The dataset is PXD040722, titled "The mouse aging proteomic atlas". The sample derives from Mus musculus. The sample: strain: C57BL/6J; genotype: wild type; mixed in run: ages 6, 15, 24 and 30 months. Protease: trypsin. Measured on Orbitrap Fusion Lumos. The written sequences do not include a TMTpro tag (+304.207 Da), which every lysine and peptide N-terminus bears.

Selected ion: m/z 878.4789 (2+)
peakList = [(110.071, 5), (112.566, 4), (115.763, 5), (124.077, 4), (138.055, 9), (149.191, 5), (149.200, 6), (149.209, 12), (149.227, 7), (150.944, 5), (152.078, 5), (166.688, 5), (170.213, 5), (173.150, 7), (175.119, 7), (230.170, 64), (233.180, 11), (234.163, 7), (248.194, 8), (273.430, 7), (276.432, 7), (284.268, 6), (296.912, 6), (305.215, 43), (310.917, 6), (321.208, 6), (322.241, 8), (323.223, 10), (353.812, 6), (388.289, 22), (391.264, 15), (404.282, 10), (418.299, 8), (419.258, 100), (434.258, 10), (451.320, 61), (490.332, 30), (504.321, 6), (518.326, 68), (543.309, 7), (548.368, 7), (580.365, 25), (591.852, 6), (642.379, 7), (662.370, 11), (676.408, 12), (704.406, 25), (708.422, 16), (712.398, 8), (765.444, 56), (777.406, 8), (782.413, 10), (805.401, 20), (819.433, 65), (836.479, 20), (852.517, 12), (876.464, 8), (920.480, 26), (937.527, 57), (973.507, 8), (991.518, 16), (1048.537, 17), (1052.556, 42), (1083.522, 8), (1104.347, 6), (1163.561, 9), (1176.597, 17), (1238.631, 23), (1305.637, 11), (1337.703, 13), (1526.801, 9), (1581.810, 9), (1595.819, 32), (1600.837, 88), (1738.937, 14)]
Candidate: NVWDTAGQEK
Confidence: 0.99
Modifications: only the fixed ones; Elemental formula: C65[13C]14H124N16[15N]4O24; Theoretical neutral mass: 1754.9448 Da; Residues the ladder does not order: none
Fragment assignments: y1 (451.320), y2 (580.365), y3 (708.422), y4 (765.444), y5 (836.479), y6 (937.527), y7 (1052.556), y8 (1238.631), y9 (1337.703), b1 (419.258), b2 (518.326), b3 (704.406), b4 (819.433), b5 (920.480), b6 (991.518), b7 (1048.537), b8 (1176.597), b9 (1305.637), b6-H2O (973.507), a1 (391.264), a2 (490.332), a3 (676.408), whole tag (305.215)